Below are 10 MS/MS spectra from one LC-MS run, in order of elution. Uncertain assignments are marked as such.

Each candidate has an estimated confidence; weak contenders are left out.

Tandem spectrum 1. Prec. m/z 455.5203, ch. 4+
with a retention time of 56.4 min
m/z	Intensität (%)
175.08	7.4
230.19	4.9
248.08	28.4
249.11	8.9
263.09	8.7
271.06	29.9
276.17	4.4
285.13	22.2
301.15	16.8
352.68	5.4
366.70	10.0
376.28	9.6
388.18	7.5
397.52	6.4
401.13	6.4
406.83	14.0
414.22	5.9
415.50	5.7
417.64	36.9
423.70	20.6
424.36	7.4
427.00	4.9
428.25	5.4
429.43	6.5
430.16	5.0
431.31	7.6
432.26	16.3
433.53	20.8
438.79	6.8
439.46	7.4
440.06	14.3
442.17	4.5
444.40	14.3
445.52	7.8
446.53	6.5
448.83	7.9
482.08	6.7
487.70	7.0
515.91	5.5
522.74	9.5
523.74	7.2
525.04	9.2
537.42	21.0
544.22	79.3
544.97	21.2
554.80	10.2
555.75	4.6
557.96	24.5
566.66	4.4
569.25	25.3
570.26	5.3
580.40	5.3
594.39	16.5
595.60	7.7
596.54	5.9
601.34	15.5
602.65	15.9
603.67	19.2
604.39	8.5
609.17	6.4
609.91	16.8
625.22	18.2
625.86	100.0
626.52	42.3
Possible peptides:
1. [TMT6plex]-AWGGK[TMT6plex]EENLK[TMT6plex]: more likely than not
Peak annotations:
301.15	b1
376.28	y1
431.31	y5^2+
544.22	b3 or b6^2+
601.34	b4
609.91	y6^2+

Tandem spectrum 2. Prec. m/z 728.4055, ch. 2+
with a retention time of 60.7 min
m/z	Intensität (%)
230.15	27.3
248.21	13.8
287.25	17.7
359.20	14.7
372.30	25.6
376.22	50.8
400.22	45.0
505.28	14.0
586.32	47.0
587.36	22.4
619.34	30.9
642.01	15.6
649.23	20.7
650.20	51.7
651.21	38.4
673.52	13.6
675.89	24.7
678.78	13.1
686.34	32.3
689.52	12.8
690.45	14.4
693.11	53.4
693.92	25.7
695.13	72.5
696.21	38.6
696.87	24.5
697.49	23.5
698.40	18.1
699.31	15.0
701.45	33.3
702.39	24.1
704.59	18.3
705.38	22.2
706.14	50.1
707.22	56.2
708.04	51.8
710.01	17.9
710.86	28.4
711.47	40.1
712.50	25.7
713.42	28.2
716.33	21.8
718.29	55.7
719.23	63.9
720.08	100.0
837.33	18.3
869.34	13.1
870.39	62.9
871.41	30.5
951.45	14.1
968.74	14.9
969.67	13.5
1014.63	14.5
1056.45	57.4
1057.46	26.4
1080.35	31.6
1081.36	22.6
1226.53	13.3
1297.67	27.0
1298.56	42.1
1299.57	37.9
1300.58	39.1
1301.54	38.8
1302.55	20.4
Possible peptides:
1. [TMT6plex]-GIWHNNEK[TMT6plex]: more likely than not
Peak annotations:
287.25	b1
359.20	y1-NH3
372.30	a2
376.22	y1
400.22	b2
505.28	y2
586.32	b3
587.36	b3 13C
619.34	y3
705.38	b4-H2O
716.33	y4-NH3
719.23	precursor-H2O^2+
837.33	b5
870.39	y5
871.41	y5 13C
951.45	b6
1056.45	y6
1057.46	y6 13C
1080.35	b7
1081.36	b7 13C

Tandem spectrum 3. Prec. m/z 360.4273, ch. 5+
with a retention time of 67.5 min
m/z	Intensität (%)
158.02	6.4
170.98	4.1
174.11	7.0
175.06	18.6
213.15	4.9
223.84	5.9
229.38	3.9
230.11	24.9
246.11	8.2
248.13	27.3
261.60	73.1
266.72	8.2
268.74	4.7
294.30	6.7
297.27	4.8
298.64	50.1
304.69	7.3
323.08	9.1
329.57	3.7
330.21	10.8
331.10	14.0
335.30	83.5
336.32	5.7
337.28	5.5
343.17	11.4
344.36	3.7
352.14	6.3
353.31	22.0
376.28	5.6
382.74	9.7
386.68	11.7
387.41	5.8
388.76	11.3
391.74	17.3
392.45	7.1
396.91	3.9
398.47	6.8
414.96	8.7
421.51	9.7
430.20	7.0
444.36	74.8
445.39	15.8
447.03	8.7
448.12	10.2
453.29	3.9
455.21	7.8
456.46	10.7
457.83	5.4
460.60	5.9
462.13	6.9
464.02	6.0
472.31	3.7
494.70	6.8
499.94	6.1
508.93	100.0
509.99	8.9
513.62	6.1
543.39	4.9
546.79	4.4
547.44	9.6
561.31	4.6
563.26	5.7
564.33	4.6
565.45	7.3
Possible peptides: unidentified

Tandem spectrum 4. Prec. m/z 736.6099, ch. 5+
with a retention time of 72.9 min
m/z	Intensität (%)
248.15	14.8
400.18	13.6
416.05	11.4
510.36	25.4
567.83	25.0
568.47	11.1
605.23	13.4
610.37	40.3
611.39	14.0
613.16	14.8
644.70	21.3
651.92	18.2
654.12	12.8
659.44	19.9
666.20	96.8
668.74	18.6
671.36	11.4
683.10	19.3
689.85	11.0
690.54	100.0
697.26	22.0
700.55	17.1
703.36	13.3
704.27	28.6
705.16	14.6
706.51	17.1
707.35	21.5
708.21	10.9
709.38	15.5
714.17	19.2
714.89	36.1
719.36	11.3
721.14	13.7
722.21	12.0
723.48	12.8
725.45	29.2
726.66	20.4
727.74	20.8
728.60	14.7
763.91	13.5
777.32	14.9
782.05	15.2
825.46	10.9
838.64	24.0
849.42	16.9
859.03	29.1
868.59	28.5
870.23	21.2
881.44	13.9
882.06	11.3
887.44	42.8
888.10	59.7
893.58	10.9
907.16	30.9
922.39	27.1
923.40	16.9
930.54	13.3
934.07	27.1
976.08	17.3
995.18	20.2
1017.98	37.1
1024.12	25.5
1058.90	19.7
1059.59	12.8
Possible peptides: no peptide assigned

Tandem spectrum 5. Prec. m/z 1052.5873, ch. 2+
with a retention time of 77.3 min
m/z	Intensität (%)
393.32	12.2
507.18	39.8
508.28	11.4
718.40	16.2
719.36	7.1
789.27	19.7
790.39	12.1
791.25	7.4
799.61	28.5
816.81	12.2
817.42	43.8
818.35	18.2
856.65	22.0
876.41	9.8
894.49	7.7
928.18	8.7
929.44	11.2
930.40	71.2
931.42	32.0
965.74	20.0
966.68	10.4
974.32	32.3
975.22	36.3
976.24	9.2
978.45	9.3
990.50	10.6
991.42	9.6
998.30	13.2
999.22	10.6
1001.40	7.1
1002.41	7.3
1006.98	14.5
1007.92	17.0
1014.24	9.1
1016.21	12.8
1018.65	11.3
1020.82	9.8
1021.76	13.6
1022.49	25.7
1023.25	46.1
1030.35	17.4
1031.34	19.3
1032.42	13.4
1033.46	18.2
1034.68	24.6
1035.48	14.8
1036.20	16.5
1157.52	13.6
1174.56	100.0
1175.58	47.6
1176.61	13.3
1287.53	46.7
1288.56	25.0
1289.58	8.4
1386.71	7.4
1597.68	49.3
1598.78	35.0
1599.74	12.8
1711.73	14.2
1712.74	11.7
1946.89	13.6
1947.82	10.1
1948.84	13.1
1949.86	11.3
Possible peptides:
1. [TMT6plex]-YNPNVLPVQC[Carbamidomethyl]TGK[TMT6plex]R: almost certain
Peak annotations:
393.32	b1
507.18	b2
508.28	b2 13C
718.40	b4
719.36	b4 13C
789.27	a5
799.61	y12^2+
817.42	b5
818.35	b5 13C
856.65	y13^2+
930.40	b6
931.42	b6 13C
978.45	y6
1157.52	y8-NH3
1174.56	y8
1175.58	y8 13C
1287.53	y9
1288.56	y9 13C
1386.71	y10
1597.68	y12
1598.78	y12 13C
1711.73	y13
1712.74	y13 13C

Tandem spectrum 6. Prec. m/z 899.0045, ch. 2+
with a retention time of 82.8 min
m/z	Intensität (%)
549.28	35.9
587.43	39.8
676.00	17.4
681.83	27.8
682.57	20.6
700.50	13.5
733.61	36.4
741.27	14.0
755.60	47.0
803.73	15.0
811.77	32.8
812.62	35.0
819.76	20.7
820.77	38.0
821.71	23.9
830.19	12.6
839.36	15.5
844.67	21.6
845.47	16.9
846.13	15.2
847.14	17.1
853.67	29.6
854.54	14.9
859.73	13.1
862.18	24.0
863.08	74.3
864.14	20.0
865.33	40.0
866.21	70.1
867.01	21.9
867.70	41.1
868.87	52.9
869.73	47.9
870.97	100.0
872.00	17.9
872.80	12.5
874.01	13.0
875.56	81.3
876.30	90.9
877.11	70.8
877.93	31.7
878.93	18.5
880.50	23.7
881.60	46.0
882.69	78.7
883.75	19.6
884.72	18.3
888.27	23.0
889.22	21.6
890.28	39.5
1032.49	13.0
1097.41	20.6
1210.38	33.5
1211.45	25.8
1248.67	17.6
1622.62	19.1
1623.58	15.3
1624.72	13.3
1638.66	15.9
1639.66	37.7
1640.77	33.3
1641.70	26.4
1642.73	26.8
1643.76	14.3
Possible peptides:
1. [TMT6plex]-K[TMT6plex]IC[Carbamidomethyl]TASENFLR: highly likely
Peak annotations:
549.28	y4
587.43	b1
682.57	b2-H2O
700.50	b2
755.60	b9^2+
890.28	precursor-H2O^2+
1032.49	b5
1097.41	y9
1210.38	y10
1211.45	y10 13C
1248.67	b7

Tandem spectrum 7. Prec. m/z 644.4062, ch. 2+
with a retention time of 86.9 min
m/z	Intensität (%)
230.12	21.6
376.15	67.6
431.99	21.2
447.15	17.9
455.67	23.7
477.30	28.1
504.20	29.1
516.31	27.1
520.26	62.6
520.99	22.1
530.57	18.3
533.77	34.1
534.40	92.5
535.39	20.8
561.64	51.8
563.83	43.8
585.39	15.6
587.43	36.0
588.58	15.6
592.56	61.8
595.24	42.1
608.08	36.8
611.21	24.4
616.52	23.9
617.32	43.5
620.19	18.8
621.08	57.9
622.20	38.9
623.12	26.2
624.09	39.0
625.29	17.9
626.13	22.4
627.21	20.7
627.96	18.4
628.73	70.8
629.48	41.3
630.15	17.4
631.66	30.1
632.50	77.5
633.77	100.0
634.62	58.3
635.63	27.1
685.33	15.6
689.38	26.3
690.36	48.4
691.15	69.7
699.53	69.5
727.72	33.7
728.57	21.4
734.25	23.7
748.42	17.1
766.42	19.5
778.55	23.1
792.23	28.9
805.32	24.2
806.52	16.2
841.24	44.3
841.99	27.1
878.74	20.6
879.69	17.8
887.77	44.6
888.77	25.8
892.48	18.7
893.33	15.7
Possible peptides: no confident match

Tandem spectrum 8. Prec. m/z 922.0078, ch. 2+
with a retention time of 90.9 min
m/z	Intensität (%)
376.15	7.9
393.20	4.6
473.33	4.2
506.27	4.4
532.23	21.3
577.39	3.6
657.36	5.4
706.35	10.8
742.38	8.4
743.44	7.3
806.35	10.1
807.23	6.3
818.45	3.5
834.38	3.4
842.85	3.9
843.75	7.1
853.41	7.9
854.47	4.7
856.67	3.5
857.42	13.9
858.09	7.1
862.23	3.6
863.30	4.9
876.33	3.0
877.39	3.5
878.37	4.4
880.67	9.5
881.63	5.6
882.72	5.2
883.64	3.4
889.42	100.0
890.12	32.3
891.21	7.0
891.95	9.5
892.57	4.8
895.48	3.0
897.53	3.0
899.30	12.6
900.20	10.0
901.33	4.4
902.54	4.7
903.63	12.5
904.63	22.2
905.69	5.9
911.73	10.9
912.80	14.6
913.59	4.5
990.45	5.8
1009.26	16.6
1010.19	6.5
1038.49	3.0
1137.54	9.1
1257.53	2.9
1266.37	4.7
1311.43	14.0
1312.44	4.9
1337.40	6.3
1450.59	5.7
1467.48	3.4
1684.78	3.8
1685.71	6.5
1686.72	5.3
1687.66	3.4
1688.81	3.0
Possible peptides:
1. [TMT6plex]-YLAEFATGNDRK[TMT6plex]: highly likely
Peak annotations:
376.15	y1
393.20	b1
506.27	b2
532.23	y2
577.39	b3
706.35	b4
818.45	y5
853.41	b5
854.47	b5 13C
912.80	precursor-H2O^2+
990.45	y7
1137.54	y8
1311.43	b10
1312.44	b10 13C
1450.59	b11-NH3

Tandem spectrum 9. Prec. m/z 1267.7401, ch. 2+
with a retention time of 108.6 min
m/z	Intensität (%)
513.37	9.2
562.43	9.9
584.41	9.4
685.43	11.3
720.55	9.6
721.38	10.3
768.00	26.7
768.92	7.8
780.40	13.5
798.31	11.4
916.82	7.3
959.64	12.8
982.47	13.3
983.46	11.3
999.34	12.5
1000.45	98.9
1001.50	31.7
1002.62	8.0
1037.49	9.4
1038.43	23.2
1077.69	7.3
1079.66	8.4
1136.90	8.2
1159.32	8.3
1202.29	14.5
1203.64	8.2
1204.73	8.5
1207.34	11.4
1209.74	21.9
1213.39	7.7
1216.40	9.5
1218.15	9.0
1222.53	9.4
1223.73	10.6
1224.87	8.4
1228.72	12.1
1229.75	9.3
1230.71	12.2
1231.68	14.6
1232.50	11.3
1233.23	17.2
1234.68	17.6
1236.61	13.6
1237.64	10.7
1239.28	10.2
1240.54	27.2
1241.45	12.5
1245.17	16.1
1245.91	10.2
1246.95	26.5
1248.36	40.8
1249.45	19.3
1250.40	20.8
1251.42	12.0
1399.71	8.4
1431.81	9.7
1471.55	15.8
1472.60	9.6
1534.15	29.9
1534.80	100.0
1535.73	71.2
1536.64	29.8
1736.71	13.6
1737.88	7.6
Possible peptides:
1. [TMT6plex]-IVAATLSDPELFK[TMT6plex]EWK[TMT6plex]: highly likely
Peak annotations:
513.37	b3
562.43	y2
584.41	b4
685.43	b5
768.00	y8^2+
780.40	b6-H2O
798.31	b6
982.47	b8-H2O
1000.45	b8
1001.50	b8 13C
1079.66	b9-H2O
1534.80	y8
1535.73	y8 13C
1736.71	y10
1737.88	y10 13C

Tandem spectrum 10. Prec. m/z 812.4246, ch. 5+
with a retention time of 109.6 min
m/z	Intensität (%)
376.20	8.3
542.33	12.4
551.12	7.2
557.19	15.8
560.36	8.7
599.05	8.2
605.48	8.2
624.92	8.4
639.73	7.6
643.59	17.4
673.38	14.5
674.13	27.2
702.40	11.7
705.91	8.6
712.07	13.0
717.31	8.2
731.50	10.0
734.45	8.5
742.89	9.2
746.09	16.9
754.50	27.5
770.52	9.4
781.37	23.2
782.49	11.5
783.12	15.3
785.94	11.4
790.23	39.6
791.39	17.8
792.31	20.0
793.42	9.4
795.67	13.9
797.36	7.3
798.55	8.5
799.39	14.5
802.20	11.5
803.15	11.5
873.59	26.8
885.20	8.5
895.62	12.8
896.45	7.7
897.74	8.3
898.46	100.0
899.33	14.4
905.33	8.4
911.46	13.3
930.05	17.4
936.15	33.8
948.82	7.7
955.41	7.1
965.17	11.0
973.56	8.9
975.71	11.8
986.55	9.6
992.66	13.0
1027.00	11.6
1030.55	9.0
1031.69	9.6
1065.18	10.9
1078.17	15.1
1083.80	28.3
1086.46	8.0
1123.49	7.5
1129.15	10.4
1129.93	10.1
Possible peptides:
1. [TMT6plex]-AC[Carbamidomethyl]VIHGTDLK[TMT6plex]DFTSEQIDEILQNHTEIVFAR: almost certain
Peak annotations:
376.20	y3-NH3
542.33	b3-H2O or b8^2+
560.36	b3
605.48	y5
673.38	b4
734.45	y6
797.36	y20^3+
1086.46	y9

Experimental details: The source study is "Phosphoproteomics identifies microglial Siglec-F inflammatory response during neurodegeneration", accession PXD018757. The origin of the sample is Mus musculus. Urea lysis, trypsin digestion, TMT 6/10-plex labelling, pTyr IP plus IMAC, pSer/pThr motif IP, high-pH fractionation, Fe-NTA; nanoLC-MS/MS on Q Exactive Plus/HF-X Orbitrap, HCD. Sample conditions: method: TMT labelled, phosphopeptide enrichment, LC-MS/MS. Proteolysis: trypsin. Peptides were fragmented with CID. The fragment scans are low resolution (about ±0.5 m/z).